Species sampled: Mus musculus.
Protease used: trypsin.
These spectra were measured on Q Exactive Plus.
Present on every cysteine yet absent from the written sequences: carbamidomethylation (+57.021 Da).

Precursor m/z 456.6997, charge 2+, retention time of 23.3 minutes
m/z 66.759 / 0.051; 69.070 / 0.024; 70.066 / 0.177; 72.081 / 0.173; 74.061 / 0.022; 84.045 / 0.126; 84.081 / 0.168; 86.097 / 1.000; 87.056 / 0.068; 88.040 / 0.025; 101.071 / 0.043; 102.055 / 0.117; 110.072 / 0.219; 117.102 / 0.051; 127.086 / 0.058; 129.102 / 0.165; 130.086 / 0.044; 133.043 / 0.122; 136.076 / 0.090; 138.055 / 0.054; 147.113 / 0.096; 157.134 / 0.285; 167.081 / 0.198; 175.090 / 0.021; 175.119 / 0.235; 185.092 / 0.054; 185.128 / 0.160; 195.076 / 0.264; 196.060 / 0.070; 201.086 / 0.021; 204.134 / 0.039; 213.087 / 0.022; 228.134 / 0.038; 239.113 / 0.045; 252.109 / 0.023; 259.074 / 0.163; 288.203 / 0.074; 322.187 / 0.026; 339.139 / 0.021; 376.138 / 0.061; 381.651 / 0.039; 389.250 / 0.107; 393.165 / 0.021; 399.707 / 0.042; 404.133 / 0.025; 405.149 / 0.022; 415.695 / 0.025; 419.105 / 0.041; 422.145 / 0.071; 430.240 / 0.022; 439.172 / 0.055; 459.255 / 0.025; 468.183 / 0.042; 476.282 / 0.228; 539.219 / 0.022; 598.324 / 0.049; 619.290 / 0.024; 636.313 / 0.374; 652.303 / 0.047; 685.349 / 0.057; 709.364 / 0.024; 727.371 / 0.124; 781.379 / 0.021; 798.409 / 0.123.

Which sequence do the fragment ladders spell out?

For the precursor at m/z 456.6997 in charge state 2+, the neutral mass is 911.385 Da.

y ions: C-terminus first, starting mass water plus a proton (19.018):
y1 175.119: +156.101 = R
y2 288.203: +113.084 = L/I
y3 389.250: +101.047 = T
y4 476.282: +87.032 = S
y5 636.313: +160.031 = C(+57.02)
From the last y ion to the whole peptide (MH+): 276.08 = a mass that would fit E + M(+15.99)

Reading, N- to C-terminus: <276.08>CSTLR (unresolved stretches are given as masses). Read L as L or I.

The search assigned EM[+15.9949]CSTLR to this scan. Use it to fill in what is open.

276.08 Da is EM[+15.9949], whose residues add up to 276.078.
Calculated mass 911.384 Da; observed 911.385 Da.

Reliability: secure
Peak labels: y1 (175.12), y2 (288.20), y3 (389.25), y4 (476.28), y5 (636.31), y4-17 (459.26), y5-17 (619.29), b2-64 (213.09), b2-18 (259.07), b3-18 (419.11), a1 (102.06), T immonium (74.06), E-18 immonium (84.05), L/I immonium (86.10), C(cam) immonium (133.04)